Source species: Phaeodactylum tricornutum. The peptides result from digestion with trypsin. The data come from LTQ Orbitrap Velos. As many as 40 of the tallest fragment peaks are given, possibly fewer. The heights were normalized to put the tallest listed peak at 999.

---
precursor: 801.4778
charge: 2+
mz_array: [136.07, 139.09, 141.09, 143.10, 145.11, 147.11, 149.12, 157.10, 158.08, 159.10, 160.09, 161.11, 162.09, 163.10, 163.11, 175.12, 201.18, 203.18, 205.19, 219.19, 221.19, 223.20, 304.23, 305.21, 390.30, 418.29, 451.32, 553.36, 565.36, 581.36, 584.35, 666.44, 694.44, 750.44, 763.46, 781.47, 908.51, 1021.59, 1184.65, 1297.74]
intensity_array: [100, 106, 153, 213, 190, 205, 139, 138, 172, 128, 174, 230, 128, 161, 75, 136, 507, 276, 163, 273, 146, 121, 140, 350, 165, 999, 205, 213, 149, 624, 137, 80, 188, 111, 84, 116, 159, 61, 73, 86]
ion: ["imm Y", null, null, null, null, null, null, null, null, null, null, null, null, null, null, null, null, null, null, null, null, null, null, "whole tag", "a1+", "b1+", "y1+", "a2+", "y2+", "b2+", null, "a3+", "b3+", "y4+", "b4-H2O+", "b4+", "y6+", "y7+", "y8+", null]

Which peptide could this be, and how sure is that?
[iTRAQ8plex]-LYISAGQNK[iTRAQ8plex]
Chance of being right: 99%

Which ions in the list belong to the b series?
b1, b2, b3 and b4.

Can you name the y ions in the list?
y1, y2, y4, y6, y7 and y8.